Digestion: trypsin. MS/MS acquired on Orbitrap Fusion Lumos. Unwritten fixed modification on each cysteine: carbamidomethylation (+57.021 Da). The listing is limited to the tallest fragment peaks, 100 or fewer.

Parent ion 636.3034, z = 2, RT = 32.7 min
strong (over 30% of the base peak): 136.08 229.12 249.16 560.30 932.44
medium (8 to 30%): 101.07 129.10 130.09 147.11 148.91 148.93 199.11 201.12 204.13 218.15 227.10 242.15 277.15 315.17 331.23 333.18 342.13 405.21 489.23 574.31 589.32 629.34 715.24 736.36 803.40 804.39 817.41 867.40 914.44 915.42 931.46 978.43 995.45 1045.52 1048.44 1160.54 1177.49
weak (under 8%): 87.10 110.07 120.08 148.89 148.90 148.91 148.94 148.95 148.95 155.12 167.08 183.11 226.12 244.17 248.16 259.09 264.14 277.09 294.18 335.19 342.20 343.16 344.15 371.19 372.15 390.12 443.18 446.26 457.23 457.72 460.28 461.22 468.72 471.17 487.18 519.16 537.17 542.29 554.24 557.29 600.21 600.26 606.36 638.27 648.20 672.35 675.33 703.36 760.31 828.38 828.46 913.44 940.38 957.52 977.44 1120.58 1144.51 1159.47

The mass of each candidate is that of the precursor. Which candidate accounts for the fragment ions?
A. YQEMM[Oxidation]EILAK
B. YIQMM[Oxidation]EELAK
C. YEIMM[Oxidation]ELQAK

YIQMM[Oxidation]EELAK, candidate B. Matched ions (b and y): 3 for A, 10 for B and 2 for C.

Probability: 0.98
Assignments: [(147.11, "y1"), (218.15, "y2"), (331.23, "y3"), (460.28, "y4"), (589.32, "y5"), (736.36, "y6"), (867.40, "y7"), (995.45, "y8"), (277.15, "b2"), (405.21, "b3"), (129.10, "y1-H2O"), (130.09, "y1-NH3"), (201.12, "y2-NH3"), (672.35, "y6-CH4SO"), (803.40, "y7-CH4SO"), (931.46, "y8-CH4SO"), (977.44, "y8-H2O"), (978.43, "y8-NH3"), (489.23, "y8-H2O^2+"), (249.16, "a2"), (537.17, "internal MM[Oxidation]EE"), (101.07, "Imm-Q"), (136.08, "Imm-Y")]